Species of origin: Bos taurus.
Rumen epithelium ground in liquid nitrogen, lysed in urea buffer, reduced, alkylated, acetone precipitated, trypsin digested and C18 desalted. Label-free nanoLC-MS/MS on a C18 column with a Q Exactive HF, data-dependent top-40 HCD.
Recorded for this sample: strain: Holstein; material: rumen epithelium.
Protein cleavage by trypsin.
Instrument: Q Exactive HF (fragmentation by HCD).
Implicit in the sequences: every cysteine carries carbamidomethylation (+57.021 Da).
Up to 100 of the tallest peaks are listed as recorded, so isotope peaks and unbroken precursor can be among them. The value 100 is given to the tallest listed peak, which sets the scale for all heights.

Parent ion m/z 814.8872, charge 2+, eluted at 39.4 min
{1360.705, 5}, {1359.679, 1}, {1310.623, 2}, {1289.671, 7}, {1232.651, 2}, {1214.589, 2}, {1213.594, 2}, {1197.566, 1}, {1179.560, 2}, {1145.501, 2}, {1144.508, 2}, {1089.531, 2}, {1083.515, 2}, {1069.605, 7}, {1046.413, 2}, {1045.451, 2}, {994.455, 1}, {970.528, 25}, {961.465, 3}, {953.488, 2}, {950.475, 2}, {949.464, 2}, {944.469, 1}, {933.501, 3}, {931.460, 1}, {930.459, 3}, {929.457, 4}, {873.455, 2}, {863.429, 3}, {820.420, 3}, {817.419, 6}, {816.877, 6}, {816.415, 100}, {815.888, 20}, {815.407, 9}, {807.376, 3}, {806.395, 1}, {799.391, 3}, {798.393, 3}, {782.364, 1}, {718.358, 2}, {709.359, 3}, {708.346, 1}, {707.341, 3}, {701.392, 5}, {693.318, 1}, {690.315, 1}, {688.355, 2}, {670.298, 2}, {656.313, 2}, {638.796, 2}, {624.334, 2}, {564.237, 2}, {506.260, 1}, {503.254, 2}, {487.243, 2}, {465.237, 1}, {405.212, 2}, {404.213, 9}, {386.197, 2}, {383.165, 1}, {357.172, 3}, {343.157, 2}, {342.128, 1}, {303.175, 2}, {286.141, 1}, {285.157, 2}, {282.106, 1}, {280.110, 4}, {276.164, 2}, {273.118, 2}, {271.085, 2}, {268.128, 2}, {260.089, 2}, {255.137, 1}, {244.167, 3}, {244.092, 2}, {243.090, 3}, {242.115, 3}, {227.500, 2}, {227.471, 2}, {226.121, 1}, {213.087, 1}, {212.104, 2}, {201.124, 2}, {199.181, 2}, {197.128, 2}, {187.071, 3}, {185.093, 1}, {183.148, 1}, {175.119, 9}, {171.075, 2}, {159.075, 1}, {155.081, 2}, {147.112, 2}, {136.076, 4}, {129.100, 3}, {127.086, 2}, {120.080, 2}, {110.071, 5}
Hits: {"[-17.0265]-QCATLQAAIADAEQR": "probable, 90%"}
Monoisotopic mass: 1627.7624 Da
Intensity explained: 5%
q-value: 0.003
Protein match: IF rod domain-containing protein (KRT2, E1B991)
Observed mass: 1627.760 Da
Stretches of unproven order: Q1-Q6, A8-D11
Fragment assignments:
y1 175.119
y2 303.175
y4 503.254
y8 873.455
y9 944.469
b12 1197.566
b10-NH3 994.455
b12-H2O 1179.560